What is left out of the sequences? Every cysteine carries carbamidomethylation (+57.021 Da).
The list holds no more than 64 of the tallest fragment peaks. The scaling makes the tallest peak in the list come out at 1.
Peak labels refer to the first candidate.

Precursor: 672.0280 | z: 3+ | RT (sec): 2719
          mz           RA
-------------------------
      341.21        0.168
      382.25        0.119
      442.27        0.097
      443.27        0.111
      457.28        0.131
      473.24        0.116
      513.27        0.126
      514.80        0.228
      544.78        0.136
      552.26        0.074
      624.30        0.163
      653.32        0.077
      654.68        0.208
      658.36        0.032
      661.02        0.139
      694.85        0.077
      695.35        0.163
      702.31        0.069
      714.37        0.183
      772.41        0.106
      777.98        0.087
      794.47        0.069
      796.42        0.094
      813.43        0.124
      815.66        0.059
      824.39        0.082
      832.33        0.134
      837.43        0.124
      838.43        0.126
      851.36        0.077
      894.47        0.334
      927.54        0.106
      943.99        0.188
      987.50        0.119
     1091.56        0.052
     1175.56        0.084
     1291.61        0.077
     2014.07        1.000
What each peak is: 341.21 -> b3, 442.27 -> b4, 544.78 -> y10²⁺, 658.36 -> y6, 772.41 -> y7, 796.42 -> b8-NH3, 813.43 -> b8, 837.43 -> y16²⁺, 987.50 -> y9, 2014.07 -> precursor
Proposed peptides:
#1 NLLTGKGEITSQNHGFAVK	very likely
Modifications: none
Elemental formula: C88H144N26O28
Monoisotopic mass: 2013.0643 Da
Share of listed intensity explained: 37%
Backbone bonds with an ion: 7 of 18
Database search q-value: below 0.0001
Neutral mass: 2013.062 Da
Residues whose order the peaks leave open: N1-L3, G5-E8, S11-Q12, H14-K19

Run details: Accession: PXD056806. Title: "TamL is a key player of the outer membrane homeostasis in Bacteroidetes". Organism: Flavobacterium johnsoniae. Experimental condition: medium: CYE medium. Peptides were generated by digestion with trypsin. Instrument of acquisition: timsTOF Pro.